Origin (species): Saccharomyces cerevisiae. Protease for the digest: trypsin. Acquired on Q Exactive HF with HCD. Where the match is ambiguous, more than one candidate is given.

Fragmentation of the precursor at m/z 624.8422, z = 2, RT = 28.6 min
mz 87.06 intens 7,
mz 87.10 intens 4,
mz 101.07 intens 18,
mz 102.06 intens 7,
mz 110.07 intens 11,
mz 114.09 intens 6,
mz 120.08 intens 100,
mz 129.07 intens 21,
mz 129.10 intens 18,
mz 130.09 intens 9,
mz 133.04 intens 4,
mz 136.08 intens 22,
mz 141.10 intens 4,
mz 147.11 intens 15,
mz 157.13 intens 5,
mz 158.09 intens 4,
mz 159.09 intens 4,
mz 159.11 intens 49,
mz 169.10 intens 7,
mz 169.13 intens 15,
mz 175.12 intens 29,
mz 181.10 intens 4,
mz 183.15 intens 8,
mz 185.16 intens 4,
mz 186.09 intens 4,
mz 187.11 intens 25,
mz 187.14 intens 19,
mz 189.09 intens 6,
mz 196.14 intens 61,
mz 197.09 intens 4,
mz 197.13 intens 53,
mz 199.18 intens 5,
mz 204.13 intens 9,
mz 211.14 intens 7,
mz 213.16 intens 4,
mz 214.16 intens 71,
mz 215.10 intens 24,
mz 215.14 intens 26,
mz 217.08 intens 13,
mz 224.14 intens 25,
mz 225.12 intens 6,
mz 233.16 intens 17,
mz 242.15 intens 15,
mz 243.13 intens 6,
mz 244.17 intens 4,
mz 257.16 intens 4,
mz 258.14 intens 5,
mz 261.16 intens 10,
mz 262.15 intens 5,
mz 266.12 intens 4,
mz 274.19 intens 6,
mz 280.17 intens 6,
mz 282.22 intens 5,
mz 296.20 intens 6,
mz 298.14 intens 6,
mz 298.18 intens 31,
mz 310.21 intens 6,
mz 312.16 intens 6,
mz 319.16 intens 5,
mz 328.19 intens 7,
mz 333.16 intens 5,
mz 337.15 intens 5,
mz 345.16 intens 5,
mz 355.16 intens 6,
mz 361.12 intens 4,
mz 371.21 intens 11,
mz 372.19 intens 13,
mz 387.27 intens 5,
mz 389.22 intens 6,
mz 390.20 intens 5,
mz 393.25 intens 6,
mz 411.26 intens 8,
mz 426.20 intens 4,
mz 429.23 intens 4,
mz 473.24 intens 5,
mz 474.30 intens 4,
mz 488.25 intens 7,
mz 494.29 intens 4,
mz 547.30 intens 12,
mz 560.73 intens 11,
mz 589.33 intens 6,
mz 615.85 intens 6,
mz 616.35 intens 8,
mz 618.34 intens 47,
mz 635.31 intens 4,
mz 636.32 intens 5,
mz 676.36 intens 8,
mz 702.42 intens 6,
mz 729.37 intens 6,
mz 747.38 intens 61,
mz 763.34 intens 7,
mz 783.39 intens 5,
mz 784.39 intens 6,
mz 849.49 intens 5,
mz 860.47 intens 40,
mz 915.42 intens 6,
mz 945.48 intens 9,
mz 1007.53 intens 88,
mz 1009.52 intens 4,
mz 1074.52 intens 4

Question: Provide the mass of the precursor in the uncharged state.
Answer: It comes to 1247.670 Da, via (m/z − 1.00728) × 2.

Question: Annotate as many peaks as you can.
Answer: 120.08 (imm F), 1007.53 (y8), 214.16 (a2), 747.38 (y6), 618.34 (y5), 860.47 (y7), 175.12 (y1), 215.14 (internal LE-CO), 224.14 (b2-H2O), 101.07 (a1), 233.16 (internal IF-CO), 242.15 (b2), 372.19 (b3-NH3), 547.30 (y4), 371.21 (b3-H2O), 261.16 (internal IF), 102.06 (imm E), 274.19 (y2), 243.13 (internal LE), 729.37 (y6-H2O), 389.22 (b3), 225.12 (b2-NH3), 387.27 (y3), 390.20 (internal FLE), 345.16 (internal AC(cam)I), 185.16 (internal IV-CO), 257.16 (y2-NH3), 361.12 (internal EAC(cam)), 133.04 (imm C(cam)), 158.09 (y1-NH3), 213.16 (internal IV)

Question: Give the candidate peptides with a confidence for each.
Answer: QIFLEAC(cam)IVR 99%

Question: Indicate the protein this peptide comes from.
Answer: Cell division control protein 53 (CDC53, Q12018), residues 748 to 757.